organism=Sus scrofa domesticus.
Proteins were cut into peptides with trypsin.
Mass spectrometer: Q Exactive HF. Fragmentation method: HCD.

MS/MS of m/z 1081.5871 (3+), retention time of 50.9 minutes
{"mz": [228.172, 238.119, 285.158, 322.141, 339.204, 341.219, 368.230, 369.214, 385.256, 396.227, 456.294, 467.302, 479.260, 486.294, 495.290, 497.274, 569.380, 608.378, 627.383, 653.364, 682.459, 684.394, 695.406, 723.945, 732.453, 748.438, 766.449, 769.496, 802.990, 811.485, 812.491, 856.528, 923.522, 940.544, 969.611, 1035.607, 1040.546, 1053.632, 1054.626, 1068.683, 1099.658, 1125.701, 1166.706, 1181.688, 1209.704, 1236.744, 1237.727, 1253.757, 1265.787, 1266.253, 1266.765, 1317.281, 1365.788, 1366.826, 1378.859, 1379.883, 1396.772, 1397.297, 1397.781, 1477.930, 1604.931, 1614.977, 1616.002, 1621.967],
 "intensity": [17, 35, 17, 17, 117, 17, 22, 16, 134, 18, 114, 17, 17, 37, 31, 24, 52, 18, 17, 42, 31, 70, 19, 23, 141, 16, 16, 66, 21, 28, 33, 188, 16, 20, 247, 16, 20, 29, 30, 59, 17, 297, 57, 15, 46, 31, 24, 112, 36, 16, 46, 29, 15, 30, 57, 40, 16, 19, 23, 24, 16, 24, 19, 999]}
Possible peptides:
1. YGTEC(cam)TLGYLDLLEHVLVILQKPTPELK 90%
Mods: carbamidomethylation on C5; Elemental formula: C149H240N34O44S; Calculated monoisotopic mass: 3241.7308 Da; Error: +2.7 ppm; Share of listed intensity explained: 16%; Cleavages seen: 15 of 27; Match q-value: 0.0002
Peak annotations: b3 (322.141), y4 (486.294), y6 (684.394), y7 (812.491), y8-NH3 (923.522), y8 (940.544), y9-H2O (1035.607), y9 (1053.632), y9 iso1 (1054.626), y19²⁺ (1099.658), y10 (1166.706), y21²⁺ (1209.704), y11 (1265.787), y22²⁺ (1266.253), y22²⁺ iso1 (1266.765), y12 (1378.859), y24²⁺ (1396.772), y13 (1477.930), y14 (1614.977)